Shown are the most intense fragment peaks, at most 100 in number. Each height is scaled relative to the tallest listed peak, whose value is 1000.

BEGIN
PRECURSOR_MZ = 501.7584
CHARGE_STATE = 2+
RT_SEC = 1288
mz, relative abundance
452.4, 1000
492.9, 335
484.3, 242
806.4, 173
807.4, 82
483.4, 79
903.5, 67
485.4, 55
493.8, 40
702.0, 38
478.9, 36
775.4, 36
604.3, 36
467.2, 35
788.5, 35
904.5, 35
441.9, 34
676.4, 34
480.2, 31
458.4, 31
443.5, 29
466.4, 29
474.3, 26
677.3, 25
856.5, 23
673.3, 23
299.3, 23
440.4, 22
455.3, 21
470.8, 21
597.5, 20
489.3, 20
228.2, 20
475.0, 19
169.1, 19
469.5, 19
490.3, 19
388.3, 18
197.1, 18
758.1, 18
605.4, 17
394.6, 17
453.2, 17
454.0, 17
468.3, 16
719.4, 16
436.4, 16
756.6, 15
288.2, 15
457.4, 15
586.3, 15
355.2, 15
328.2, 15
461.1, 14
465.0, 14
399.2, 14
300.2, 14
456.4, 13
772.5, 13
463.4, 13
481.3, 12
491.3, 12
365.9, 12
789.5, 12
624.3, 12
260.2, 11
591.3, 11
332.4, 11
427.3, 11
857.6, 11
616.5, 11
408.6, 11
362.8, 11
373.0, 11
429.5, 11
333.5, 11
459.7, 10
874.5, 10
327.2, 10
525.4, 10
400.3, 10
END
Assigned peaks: y5 (604.3), y7 +SD (806.4), y8 +P (903.5), y8 2+ (452.4), b8 (856.5), y7-H2O (788.5), precursor-H2O 2+ (492.9), y5 isotope (605.4), y7-H2O isotope (789.5), y7 isotope (807.4), b8 isotope (857.6), y8 isotope (904.5)
Peptide call: VPSDSEIQK, 99%
Calculated mass: 1001.5029 Da
Precursor error: -0.7 ppm
Bond coverage: 4 of 8
Measured neutral mass: 1001.502 Da
Order taken from the database: S3-D4, S5-Q8

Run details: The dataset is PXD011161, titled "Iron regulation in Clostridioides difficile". Organism(s): Clostridioides difficile 050-P50-2011. Experimental condition: material: cells (cytoplasmic proteome); genotype: wild type; treatment: high iron; dose: 15 µM iron; time: exponential growth phase; medium: Clostridium difficile minimal medium (CDMM). The protein sample was treated with trypsin for digestion. Which instrument and fragmentation? LTQ Orbitrap Elite and CID. Expect fragment mass errors of up to 0.5 m/z.